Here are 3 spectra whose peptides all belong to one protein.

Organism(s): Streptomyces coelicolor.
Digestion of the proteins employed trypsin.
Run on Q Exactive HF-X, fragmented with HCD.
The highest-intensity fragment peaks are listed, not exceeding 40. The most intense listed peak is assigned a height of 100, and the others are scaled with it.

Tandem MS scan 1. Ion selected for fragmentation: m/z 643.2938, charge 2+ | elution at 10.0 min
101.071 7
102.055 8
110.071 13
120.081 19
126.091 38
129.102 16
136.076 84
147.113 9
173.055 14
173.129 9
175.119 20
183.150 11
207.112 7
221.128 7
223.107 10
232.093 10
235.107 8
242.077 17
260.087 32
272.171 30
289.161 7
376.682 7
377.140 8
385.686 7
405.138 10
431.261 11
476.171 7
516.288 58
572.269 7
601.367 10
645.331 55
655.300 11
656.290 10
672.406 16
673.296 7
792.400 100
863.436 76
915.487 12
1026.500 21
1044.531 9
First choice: DGSYAFEGK(+42.01)NR, 0.99
Identified fragments:
101.071 7 ?
102.055 8 imm. E
110.071 13 ?
120.081 19 imm. F
126.091 38 imm. K(ac)-17
129.102 16 ?
136.076 84 imm. Y
147.113 9 ?
173.055 14 b2
173.129 9 ?
175.119 20 y1
183.150 11 ?
207.112 7 internal YA-28
221.128 7 ?
223.107 10 ?
232.093 10 a3
235.107 8 internal YA
242.077 17 b3-18
260.087 32 b3
272.171 30 ?
289.161 7 y2
376.682 7 ?
377.140 8 ?
385.686 7 ?
405.138 10 b4-18
431.261 11 ?
476.171 7 ?
516.288 58 y4
572.269 7 ?
601.367 10 ?
645.331 55 y5
655.300 11 ?
656.290 10 ?
672.406 16 ?
673.296 7 ?
792.400 100 y6
863.436 76 y7
915.487 12 ?
1026.500 21 y8
1044.531 9 ?

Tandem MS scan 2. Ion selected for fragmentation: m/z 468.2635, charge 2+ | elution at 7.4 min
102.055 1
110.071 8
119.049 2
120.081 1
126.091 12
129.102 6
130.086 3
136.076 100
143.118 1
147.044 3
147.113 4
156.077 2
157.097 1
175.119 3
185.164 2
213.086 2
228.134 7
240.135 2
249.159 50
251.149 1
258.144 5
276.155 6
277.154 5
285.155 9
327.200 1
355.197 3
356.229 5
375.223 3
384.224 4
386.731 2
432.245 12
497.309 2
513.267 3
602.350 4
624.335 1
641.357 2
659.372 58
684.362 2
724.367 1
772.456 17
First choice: YLGK(+42.01)GVEK, 0.99
Identified fragments:
102.055 1 imm. E
110.071 8 ?
119.049 2 ?
120.081 1 ?
126.091 12 imm. K(ac)-17
129.102 6 y1-18
130.086 3 y1-17
136.076 100 imm. Y
143.118 1 imm. K(ac)
147.044 3 ?
147.113 4 y1
156.077 2 ?
157.097 1 internal GV
175.119 3 ?
185.164 2 ?
213.086 2 ?
228.134 7 internal GK(+42.01)
240.135 2 ?
249.159 50 a2
251.149 1 ?
258.144 5 y2-18
276.155 6 y2
277.154 5 b2
285.155 9 internal GK(+42.01)G
327.200 1 internal K(+42.01)GV
355.197 3 ?
356.229 5 ?
375.223 3 y3
384.224 4 internal GK(+42.01)GV
386.731 2 y7^2+
432.245 12 y4
497.309 2 ?
513.267 3 ?
602.350 4 y5
624.335 1 ?
641.357 2 y6-18
659.372 58 y6
684.362 2 ?
724.367 1 ?
772.456 17 y7

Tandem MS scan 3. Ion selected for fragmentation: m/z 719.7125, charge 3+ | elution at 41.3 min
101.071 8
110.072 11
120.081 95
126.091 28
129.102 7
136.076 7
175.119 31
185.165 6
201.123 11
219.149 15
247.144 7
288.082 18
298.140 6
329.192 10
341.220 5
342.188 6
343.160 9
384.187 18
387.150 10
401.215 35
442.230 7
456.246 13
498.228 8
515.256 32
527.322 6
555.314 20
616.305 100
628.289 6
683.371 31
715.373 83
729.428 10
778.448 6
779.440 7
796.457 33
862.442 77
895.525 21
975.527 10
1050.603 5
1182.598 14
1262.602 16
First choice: LGDK(+42.01)VQLVGDDLFVTNPER, 0.98
Identified fragments:
101.071 8 imm. Q
110.072 11 ?
120.081 95 imm. F
126.091 28 imm. K(ac)-17
129.102 7 ?
136.076 7 ?
175.119 31 y1
185.165 6 ?
201.123 11 internal VT
219.149 15 internal FV-28
247.144 7 internal FV
288.082 18 internal GDD
298.140 6 ?
329.192 10 ?
341.220 5 internal VQL
342.188 6 b6^2+
343.160 9 internal GDK(+42.01)
384.187 18 y3-17
387.150 10 internal VGDD
401.215 35 y3
442.230 7 internal GDK(+42.01)V
456.246 13 b4
498.228 8 y4-17
515.256 32 y4
527.322 6 a5
555.314 20 b5
616.305 100 y5
628.289 6 ?
683.371 31 b6
715.373 83 y6
729.428 10 ?
778.448 6 b7-18
779.440 7 ?
796.457 33 b7
862.442 77 y7
895.525 21 b8
975.527 10 y8
1050.603 5 ?
1182.598 14 b11
1262.602 16 y11

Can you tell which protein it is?
Enolase 1 (eno1, Q9F2Q3).

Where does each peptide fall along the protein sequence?
YLGKGVEK (59-66), DGSYAFEGKNR (251-261), LGDKVQLVGDDLFVTNPER (301-319).

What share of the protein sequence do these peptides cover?
Residues covered: 38; residues in the protein: 426; coverage: 9%.